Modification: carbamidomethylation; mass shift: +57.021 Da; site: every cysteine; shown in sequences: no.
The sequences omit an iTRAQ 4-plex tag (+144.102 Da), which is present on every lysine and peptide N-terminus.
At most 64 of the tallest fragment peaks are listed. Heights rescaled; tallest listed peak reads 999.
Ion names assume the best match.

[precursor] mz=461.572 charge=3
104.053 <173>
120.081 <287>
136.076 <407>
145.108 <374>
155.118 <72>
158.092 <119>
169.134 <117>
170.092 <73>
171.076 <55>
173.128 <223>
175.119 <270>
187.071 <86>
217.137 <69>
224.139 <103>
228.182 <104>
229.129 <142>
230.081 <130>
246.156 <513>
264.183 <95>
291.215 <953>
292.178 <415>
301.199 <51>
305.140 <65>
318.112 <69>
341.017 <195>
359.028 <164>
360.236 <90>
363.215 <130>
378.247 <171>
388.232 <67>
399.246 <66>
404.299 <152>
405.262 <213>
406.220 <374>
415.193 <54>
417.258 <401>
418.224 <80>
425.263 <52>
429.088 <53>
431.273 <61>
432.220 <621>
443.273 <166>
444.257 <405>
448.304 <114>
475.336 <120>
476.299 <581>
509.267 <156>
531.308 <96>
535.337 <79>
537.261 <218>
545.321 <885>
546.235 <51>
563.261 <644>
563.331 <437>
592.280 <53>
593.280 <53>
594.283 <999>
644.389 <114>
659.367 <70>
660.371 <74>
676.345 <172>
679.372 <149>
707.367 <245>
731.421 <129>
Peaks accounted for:
- M immonium, 104.053
- F immonium, 120.081
- tag ion, 145.108
- y1-NH3, 158.092
- y1, 175.119
- y2-NH3, 229.129
- y2, 246.156
- a1, 264.183
- b1, 292.178
- MGE internal, 318.112
- b2, 406.220
- y4-NH3, 415.193
- y4, 432.220
- a3, 509.267
- b3, 537.261
- y5-NH3, 546.235
- y5, 563.261
- b4, 594.283
- y6, 676.345
- a5, 679.372
- b5, 707.367
Sequence: FNMGLLMGEAR - 99%
Chemical formula: C57[13C]3H99N16[15N]O16S2
Theoretical neutral mass: 1381.6968 Da
Explained intensity: 44%
Source protein: Glutamine--tRNA ligase (Qars1, Q8BML9)
Residues: 144-154
Taxon: Mus musculus
Measured neutral mass: 1381.694 Da
Stretches of unproven order: G8-E9

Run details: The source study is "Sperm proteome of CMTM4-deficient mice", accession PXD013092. The sample under study is from Mus musculus. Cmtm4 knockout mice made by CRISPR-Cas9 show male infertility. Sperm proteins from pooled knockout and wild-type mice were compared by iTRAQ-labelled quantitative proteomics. Sample details: material: sperm; itraq mix: Cmtm4 knockout and wild type. The peptides result from digestion with trypsin. Which instrument? Q Exactive.